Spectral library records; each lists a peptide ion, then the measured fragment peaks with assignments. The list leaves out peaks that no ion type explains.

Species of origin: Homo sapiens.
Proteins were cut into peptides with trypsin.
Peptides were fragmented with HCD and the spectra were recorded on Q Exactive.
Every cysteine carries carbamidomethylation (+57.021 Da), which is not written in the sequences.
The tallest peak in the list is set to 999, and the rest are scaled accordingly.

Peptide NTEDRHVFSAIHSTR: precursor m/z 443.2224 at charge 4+
102.06 / 67 "immonium E", 110.07 / 999 "immonium H", 120.08 / 368 "immonium F", 175.12 / 351 "y1", 188.10 / 123 "a2", 241.63 / 80 "y4-18^2+", 250.63 / 524 "y4^2+", 276.17 / 85 "y2", 307.17 / 92 "y5^2+", 342.69 / 65 "y6^2+",
363.20 / 833 "y3", 377.17 / 59 "b6^2+", 386.21 / 181 "y7^2+", 424.21 / 101 "b11^3+", 459.74 / 157 "y8^2+", 482.25 / 71 "y4-18", 500.26 / 881 "y4", 518.93 / 64 "y13^3+", 534.75 / 67 "b9-18^2+", 535.24 / 69 "b9-17^2+",
538.23 / 76 "EDRH internal", 552.61 / 60 "y14^3+", 613.34 / 235 "y5", 684.38 / 151 "y6", 753.32 / 97 "b6", 771.41 / 409 "y7", 918.48 / 144 "y8"
Posterior probability: 99%

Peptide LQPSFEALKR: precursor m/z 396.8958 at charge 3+
101.07 / 13 "immonium Q", 102.05 / 30 "immonium E", 120.08 / 215 "immonium F", 157.10 / 283 "PS-28 internal", 158.09 / 22 "y1-17", 167.08 / 88 "PS-18 internal", 175.12 / 307 "y1", 185.09 / 231 "PS internal", 207.11 / 120 "SF-28 internal", 214.15 / 28 "a2",
225.12 / 198 "b2-17", 235.11 / 45 "SF internal", 242.15 / 224 "b2", 249.12 / 31 "FE-28 internal", 277.12 / 23 "FE internal", 286.19 / 31 "y2-17", 299.69 / 37 "y5-18^2+", 303.21 / 67 "y2", 308.69 / 27 "y5^2+", 314.15 / 68 "PSF-18 internal",
316.51 / 50 "y8^3+", 332.16 / 28 "PSF internal", 348.15 / 32 "FEA internal", 364.15 / 29 "SFE internal", 382.23 / 84 "y6^2+", 416.30 / 107 "y3", 425.74 / 158 "y7^2+", 435.19 / 29 "SFEA internal", 461.20 / 46 "PSFE internal", 470.31 / 25 "y4-17",
474.27 / 320 "y8^2+", 487.33 / 354 "y4", 529.29 / 40 "y9-18^2+", 529.79 / 72 "y9-17^2+", 532.24 / 28 "PSFEA internal", 598.37 / 49 "y5-18", 616.38 / 389 "y5", 746.42 / 22 "y6-17", 763.44 / 608 "y6", 832.46 / 74 "y7-18",
833.46 / 58 "y7-17", 850.47 / 999 "y7"
Posterior probability: 99%